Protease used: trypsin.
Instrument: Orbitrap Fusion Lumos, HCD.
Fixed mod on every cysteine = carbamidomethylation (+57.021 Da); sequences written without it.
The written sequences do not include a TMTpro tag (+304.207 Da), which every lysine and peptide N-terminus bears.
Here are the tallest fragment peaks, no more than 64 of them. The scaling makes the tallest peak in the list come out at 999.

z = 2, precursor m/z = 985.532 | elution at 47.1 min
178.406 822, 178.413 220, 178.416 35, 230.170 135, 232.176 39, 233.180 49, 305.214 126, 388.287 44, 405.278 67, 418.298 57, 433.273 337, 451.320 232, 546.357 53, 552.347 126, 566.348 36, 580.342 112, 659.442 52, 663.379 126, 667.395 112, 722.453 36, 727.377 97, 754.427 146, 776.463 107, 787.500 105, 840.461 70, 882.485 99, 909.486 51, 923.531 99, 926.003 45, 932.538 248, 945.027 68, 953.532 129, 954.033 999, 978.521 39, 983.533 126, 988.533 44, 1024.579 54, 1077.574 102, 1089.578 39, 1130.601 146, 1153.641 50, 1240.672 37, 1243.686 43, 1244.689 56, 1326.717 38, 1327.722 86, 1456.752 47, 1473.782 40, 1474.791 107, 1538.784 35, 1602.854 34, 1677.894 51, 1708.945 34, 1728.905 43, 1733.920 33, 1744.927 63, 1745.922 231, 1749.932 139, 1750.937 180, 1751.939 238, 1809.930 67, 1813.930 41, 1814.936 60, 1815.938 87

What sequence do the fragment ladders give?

The precursor is at m/z 985.532, its charge is 2+, and its neutral mass is 1969.049 Da.

Reading the y ions from the C-terminus, with water plus a proton (19.018) as the start:
y1 451.320: +432.302 = K(+304.21)
y3 667.395: +216.075 = a gap, perhaps D + T, or E + S
y4 754.427: +87.032 = S
y5 882.485: +128.058 = Q
y6 983.533: +101.048 = T
y7 1130.601: +147.068 = F
y8 1243.686: +113.085 = L/I
The whole peptide (MH+) lies 726.37 above the last y ion, matching a gap that this step does not resolve

b ladder, starting at 1.007 for a proton, read from the N-terminus:
b1 433.273: +432.266 = Q with the terminal +304.21
b2 580.342: +147.069 = F
b3 727.377: +147.035 = M(+15.99)
b4 840.461: +113.084 = L/I

These singly charged ions give only part of the sequence: QFM[+15.9949]LFTQS(216.075 Da)K. Mass does not tell L from I, so L stands for either.

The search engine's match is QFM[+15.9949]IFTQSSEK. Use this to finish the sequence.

SE weighs 216.075, for the gap of 216.075.
The peptide's calculated mass is 1969.048 Da.

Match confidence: high, 99%
Assigned peaks: 305.214 (cleaved tag); 405.278 (a1); 433.273 (b1); 451.320 (y1); 552.347 (a2); 580.342 (b2); 663.379 (b3-CH4SO); 667.395 (y3); 727.377 (b3); 754.427 (y4); 776.463 (b4-CH4SO); 840.461 (b4); 882.485 (y5); 923.531 (b5-CH4SO); 953.532 (p-CH4SO²⁺); 983.533 (y6); 1024.579 (b6-CH4SO); 1130.601 (y7); 1243.686 (y8); 1244.689 (y8 iso1); 1326.717 (y9-CH4SO); 1473.782 (y10-CH4SO)